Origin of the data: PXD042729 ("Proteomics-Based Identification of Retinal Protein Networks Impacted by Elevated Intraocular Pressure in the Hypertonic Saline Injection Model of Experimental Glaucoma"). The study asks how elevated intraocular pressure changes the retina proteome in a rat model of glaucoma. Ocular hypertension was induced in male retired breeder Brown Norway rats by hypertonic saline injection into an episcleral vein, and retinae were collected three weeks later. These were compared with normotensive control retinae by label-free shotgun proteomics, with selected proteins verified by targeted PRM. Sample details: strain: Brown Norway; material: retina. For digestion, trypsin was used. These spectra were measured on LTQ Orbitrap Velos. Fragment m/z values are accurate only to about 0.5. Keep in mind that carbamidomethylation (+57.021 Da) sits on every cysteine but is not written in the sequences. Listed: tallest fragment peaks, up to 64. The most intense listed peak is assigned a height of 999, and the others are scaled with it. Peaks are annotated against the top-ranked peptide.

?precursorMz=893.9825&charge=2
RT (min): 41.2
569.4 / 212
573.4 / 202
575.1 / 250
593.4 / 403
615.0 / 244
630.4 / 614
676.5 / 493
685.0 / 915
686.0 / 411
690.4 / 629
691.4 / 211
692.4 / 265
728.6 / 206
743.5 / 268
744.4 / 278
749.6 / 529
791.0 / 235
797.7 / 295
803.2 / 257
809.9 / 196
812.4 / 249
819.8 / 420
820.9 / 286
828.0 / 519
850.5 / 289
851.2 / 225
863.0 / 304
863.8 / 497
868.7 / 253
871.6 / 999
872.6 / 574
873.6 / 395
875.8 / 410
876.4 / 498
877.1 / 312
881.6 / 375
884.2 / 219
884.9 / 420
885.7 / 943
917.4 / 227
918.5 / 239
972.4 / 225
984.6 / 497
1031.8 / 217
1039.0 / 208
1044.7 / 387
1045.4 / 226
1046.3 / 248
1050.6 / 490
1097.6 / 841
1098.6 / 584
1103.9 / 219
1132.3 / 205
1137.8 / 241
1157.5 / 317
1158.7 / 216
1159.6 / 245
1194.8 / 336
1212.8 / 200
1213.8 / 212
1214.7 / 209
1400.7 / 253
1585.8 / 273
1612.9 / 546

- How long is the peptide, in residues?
  Its length is 16 residues.

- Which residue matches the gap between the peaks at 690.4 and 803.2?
  A difference of 112.8 is observed; it matches leucine or isoleucine (L/I), residue mass 113.1.

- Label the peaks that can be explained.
  y5 (573.4), y6 +G (630.4), y7 +L (743.5), y8 +Q (871.6), y9 +L (984.6), y10 +L (1097.6), y11 +D (1212.8), y12++ +R (685.0), y13++ +E (749.6), b5 (575.1), b6 +D (690.4), b7 +L (803.2), b9 +LQ (1044.7), b10 +L (1157.5), b13 +GGE (1400.7), b15 +LV (1612.9), precursor-H2O++ (884.9), b6 iso1 (691.4), y8 iso1 (872.6), y10 iso1 (1098.6), b10 iso1 (1158.7)

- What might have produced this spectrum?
  MGTERDLLQLGGELVR
Probability: 99%
Other candidates: -

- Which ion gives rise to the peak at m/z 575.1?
  m/z 575.1 is assigned as b5, that is, the first 5 residues (MGTER), charge 1+.

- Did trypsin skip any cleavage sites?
  The enzyme failed to cut after R5, giving a count of 1.